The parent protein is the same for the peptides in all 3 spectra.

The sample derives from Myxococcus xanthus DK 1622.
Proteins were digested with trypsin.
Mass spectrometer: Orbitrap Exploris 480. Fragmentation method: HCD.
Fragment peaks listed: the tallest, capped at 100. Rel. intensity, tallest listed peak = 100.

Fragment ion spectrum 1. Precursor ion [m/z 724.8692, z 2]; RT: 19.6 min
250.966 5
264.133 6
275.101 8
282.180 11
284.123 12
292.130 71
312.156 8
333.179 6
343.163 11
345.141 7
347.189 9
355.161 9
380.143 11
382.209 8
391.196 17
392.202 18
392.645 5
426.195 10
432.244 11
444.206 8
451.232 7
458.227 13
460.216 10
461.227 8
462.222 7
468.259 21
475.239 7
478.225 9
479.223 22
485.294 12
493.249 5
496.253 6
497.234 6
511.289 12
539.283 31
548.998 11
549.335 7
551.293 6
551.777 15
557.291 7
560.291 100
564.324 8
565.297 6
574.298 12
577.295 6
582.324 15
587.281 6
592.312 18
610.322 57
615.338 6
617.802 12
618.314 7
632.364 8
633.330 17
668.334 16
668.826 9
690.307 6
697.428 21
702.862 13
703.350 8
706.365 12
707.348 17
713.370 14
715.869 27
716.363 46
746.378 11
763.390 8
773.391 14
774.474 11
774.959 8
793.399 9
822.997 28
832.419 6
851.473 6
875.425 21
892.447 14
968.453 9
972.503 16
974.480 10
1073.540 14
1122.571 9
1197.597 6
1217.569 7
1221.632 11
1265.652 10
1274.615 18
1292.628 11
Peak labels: 485.294 = y4 | 632.364 = y5 +F | 763.390 = y6 +M | 382.209 = y6 2+ | 892.447 = y7 +E | 496.253 = y8 2+ +V | 560.291 = y9 2+ +Q | 617.802 = y10 2+ +D | 668.334 = y11 2+ +T | 458.227 = b4 | 557.291 = b5 +V | 1274.615 = b11 | 468.259 = y4-NH3 | 615.338 = y5-NH3 | 746.378 = y6-NH3 | 875.425 = y7-NH3 | 974.480 = y8-NH3 | 551.293 = y9-H2O 2+ | 551.777 = y9-NH3 2+ | 1217.569 = y10-NH3 | 312.156 = b3-H2O | 539.283 = b5-H2O | 715.869 = parent-H2O 2+ | 716.363 = parent-NH3 2+ | 343.163 = internal DQV | 345.141 = internal TDQ | 444.206 = internal TDQV
Ranked matches:
* ITDQVEMFPGRR [high]

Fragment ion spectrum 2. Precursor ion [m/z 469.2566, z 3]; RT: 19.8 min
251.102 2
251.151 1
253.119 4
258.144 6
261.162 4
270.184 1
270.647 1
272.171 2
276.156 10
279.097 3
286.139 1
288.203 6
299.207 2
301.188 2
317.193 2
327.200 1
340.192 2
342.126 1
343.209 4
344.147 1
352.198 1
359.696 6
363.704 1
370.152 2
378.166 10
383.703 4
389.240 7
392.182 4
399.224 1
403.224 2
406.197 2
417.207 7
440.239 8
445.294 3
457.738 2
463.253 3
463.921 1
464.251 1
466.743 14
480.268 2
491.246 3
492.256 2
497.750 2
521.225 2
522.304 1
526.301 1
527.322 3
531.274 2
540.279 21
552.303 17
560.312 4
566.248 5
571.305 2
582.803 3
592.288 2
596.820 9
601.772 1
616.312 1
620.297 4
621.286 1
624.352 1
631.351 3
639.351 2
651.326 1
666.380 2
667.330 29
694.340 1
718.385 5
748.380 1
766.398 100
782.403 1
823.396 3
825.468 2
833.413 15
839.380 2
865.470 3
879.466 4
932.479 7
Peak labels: 317.193 = y3 +AAR | 445.294 = y4 +K | 560.312 = y5 +D | 631.351 = y6 +A | 718.385 = y7 +S | 359.696 = y7 2+ | 833.413 = y8 +D | 417.207 = y8 2+ | 932.479 = y9 +V | 466.743 = y9 2+ | 540.279 = y10 2+ +F | 596.820 = y11 2+ +L | 327.200 = b4 | 616.312 = b13 2+ | 457.738 = y9-H2O 2+ | 531.274 = y10-H2O 2+ | 299.207 = a4 | 463.253 = parent-H2O 3+
Ranked matches:
* GGVLFVDSADKAAR [fairly high]
Looks chimeric with: AVVDYLEK (2+, m/z 468.76): 270.184 = b3 | 276.156 = y2 | 389.240 = y3 | 552.303 = y4 | 667.330 = y5 | 766.398 = y6 | 865.470 = y7

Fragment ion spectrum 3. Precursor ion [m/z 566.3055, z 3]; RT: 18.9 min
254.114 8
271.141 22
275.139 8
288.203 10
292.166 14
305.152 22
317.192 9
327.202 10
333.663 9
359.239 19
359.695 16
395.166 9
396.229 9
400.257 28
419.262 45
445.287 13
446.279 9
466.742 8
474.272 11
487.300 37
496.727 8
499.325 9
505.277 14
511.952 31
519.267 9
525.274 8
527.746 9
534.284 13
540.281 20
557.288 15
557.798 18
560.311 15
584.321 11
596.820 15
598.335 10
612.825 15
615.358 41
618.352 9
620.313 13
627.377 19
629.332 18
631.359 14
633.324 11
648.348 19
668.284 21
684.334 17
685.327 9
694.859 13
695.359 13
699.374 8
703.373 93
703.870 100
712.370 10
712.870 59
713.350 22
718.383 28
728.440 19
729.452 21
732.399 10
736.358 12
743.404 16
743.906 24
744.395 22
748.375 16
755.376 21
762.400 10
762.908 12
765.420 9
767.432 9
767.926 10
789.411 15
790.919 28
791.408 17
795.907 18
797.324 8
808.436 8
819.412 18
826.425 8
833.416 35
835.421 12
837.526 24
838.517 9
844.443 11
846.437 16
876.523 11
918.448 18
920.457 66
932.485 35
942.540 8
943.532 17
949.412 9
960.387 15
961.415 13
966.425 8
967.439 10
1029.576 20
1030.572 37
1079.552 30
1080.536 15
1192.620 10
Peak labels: 317.192 = y3 +AAR | 445.287 = y4 +K | 560.311 = y5 +D | 631.359 = y6 +A | 718.383 = y7 +S | 359.695 = y7 2+ | 833.416 = y8 +D | 932.485 = y9 +V | 466.742 = y9 2+ | 1079.552 = y10 +F | 540.281 = y10 2+ | 1192.620 = y11 +L | 596.820 = y11 2+ | 703.373 = y14 2+ +GGV | 767.432 = y15 2+ +K | 511.952 = y15 3+ | 292.166 = b2 +YK | 505.277 = b5 +GGV | 618.352 = b6 +L | 765.420 = b7 +F | 694.859 = y14-NH3 2+ | 275.139 = b2-NH3 | 525.274 = b10-NH3 2+ | 327.202 = internal GGVL | 695.359 = y14-NH3 2+ 13C | 703.870 = y14 2+ 13C
Ranked matches:
* YKGGVLFVDSADKAAR [high]
Looks chimeric with: NGVEAGHSDVLQQAIR (3+, m/z 565.29): 271.141 = b3 | 288.203 = y2 | 359.239 = y3 | 487.300 = y4 | 615.358 = y5 | 728.440 = y6 | 942.540 = y8 | 966.425 = b10

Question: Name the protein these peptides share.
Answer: Carboxyl transferase domain protein (MXAN_3759, Q1D5Y2).

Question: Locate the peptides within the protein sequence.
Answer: ITDQVEMFPGRR (129-140), YKGGVLFVDSADKAAR (326-341), GGVLFVDSADKAAR (328-341).

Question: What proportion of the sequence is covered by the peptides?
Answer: Residue count: 28 covered of 513 total (5%).